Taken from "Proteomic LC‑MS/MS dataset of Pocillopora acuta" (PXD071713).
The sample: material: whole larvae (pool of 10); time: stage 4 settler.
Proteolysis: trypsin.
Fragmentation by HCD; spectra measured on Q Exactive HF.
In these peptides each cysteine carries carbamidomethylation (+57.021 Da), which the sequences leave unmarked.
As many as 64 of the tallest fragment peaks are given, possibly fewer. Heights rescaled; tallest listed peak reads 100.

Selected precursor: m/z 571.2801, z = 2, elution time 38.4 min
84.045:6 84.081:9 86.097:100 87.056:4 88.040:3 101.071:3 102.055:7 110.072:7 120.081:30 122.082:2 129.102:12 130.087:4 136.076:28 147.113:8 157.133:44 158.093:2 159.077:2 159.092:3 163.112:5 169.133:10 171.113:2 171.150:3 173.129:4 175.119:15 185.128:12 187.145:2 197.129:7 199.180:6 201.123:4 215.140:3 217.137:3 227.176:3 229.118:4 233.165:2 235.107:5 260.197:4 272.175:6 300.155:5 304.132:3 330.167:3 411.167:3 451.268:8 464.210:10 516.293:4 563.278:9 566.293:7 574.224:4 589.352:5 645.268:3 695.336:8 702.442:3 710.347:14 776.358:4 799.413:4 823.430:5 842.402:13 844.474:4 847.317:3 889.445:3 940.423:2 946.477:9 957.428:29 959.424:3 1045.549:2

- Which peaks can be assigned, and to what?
  84.05 imm(E-18), 86.10 imm(L/I), 88.04 imm(D), 102.06 imm(E), 120.08 imm(F), 136.08 imm(Y), 157.13 a2, 158.09 y1-17, 175.12 y1, 185.13 b2, 201.12 internal-ID-28, 229.12 internal-ID, 300.16 b3, 451.27 y3, 566.29 y4, 695.34 y5, 842.40 y6, 957.43 y7

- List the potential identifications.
  AIDFEDYLR
Probability correct: 0.99
Other candidates: none close

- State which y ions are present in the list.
  y1, y3, y4, y5, y6 and y7.

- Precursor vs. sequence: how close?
  The calculated m/z equals 571.2798; accordingly, the error equals +0.4 ppm.